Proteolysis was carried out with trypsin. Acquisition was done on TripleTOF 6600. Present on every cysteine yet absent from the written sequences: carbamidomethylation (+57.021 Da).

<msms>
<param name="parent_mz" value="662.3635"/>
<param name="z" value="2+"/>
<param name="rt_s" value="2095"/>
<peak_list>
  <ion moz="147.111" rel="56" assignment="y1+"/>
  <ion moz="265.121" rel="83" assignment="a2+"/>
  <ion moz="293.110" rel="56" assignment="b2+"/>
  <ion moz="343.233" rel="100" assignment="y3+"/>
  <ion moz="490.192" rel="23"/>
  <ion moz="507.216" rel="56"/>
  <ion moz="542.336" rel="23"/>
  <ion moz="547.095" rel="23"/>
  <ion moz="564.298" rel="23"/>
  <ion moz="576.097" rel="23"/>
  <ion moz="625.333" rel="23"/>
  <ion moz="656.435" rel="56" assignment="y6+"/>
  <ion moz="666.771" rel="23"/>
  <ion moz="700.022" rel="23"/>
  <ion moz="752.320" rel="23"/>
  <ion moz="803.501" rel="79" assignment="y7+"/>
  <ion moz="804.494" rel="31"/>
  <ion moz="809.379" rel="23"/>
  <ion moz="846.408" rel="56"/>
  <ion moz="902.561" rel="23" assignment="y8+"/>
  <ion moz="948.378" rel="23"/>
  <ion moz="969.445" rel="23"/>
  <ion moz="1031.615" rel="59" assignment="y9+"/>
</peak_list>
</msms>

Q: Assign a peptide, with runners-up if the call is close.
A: EYEVFTLVPVK, probability 99%

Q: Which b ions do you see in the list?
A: b2.

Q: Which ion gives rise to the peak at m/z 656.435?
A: The annotation at m/z 656.435 is y6+, which stands for the last 6 residues (TLVPVK), charge 1+.